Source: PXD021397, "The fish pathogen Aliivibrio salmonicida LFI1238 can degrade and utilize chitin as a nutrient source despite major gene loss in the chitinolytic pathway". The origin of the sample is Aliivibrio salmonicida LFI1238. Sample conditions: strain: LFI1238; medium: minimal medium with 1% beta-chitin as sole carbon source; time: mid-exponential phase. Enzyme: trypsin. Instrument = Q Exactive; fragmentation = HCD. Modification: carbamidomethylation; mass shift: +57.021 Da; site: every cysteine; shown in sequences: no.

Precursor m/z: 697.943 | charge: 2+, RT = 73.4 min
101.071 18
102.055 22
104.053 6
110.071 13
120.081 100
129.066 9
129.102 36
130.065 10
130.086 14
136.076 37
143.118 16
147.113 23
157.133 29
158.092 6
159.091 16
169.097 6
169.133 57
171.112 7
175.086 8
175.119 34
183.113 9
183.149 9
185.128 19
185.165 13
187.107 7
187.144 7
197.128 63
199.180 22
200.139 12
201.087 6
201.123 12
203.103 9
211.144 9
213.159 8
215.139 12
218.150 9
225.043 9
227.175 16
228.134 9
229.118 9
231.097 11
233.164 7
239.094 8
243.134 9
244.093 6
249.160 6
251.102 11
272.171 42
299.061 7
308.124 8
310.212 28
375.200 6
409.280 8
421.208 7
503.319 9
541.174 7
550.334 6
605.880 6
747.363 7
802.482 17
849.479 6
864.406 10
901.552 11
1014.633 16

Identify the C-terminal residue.
Lysine, i.e. K.

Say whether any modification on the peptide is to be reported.
None to report.

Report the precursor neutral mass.
The value is 1393.871 Da, the product of (m/z − 1.00728) and 2.

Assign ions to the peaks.
147.113 = y1 +K; 218.150 = y2 +A; 503.319 = y5 +TAL; 802.482 = y7 +WL; 901.552 = y8 +V; 1014.633 = y9 +L; 605.880 = y11^2+ +PV; 185.128 = b2 +AL; 129.102 = y1-18; 130.086 = y1-17; 200.139 = y2-18; 201.123 = y2-17; 157.133 = a2; 159.091 = immonium W

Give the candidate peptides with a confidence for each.
ALPVLVWLTALAK - 99%